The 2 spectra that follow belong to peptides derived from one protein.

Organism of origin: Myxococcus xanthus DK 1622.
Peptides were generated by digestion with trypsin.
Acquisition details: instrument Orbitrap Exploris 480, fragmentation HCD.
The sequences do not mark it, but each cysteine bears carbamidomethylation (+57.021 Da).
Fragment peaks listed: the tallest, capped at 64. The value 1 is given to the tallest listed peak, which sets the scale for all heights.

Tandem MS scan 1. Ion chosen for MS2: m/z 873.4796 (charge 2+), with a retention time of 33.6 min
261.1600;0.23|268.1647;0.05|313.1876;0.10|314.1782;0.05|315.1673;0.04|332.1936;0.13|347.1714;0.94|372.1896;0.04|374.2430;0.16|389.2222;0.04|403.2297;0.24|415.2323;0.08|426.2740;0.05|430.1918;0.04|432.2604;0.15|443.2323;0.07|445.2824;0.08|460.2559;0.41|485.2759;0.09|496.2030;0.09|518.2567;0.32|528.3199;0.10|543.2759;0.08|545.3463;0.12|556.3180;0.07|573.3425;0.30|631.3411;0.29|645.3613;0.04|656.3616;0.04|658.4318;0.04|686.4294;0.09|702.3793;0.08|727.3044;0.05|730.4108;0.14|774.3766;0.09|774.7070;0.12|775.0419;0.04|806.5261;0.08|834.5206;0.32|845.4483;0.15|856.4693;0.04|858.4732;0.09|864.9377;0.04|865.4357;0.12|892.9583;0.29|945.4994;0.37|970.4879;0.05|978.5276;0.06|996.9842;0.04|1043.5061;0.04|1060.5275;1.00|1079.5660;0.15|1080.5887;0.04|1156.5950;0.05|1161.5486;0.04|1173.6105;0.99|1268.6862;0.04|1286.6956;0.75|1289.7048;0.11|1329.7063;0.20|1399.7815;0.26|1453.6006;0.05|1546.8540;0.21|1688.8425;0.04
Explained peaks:
y3 +QGK: 332.1936
y4 +A: 403.2297
y5 +D: 518.2567
y6 +L: 631.3411
y7 +V: 730.4108
y8 +Q: 858.4732
y9 +S: 945.4994
y10 +D: 1060.5275
y11 +I: 1173.6105
y12 +L: 1286.6956
y13 +L: 1399.7815
y14 +F: 1546.8540
b3 +AQF: 347.1714
b4 +L: 460.2559
b5 +L: 573.3425
b6 +I: 686.4294
y3-17: 315.1673
y10-17: 1043.5061
y11-17: 1156.5950
y12-18: 1268.6862
b4-17: 443.2323
b5-17: 556.3180
a4: 432.2604
a5: 545.3463
a6: 658.4318
internal-FL: 261.1600
internal-FLL: 374.2430
internal-DSQV: 430.1918
Best candidate: AQFLLIDSQVLDAQGK (confidence 0.90)

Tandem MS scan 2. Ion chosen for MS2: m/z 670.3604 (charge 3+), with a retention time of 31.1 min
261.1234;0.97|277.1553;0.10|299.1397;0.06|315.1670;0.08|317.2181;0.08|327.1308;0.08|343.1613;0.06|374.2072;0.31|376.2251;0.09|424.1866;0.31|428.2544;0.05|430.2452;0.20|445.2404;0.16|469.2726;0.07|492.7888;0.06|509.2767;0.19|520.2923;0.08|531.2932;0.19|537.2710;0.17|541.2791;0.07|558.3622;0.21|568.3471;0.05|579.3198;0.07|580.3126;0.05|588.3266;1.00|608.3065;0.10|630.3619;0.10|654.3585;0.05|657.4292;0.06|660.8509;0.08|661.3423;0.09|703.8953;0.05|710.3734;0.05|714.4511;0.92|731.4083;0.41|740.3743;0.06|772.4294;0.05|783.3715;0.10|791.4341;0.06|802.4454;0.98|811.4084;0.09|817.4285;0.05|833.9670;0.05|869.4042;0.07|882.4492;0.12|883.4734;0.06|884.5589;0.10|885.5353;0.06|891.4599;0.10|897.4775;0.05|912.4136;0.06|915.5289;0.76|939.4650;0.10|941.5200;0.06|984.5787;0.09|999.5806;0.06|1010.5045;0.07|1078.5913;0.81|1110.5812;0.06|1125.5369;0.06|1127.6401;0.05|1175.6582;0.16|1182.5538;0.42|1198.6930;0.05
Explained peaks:
y3 +AVK: 317.2181
y5 +IQ: 558.3622
y6 +V: 657.4292
y7 +G: 714.4511
y9 +GI: 884.5589
y10 +D: 999.5806
y12 +GA: 1127.6401
y13 +A: 1198.6930
y15^2 +HA: 703.8953
y17^2 +LF: 833.9670
b4: 343.1613
b7 +LFH: 740.3743
b8 +A: 811.4084
b9 +A: 882.4492
b10 +G: 939.4650
b11 +A: 1010.5045
b12 +D: 1125.5369
b13 +G: 1182.5538
y4-17: 428.2544
a4: 315.1670
Best candidate: GADVLFHAAGADGIGVIQAVK (confidence 0.90)
Another precursor seems to contribute: YPYLATVTWPK, 2+, precursor 669.86. Ions: b2 261.1234, b3 424.1866, y3 430.2452, y4 531.2932, b4 537.2710, b5 608.3065, y5 630.3619, y6 731.4083, y7 802.4454, y8 915.5289, y9 1078.5913

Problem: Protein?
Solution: Lipoprotein, BMP family (MXAN_5711, Q1D0H4).

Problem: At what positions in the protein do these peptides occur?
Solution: AQFLLIDSQVLDAQGK (157-172), GADVLFHAAGADGIGVIQAVK (264-284).

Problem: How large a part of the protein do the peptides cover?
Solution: Covered residues: 37/396 (9%).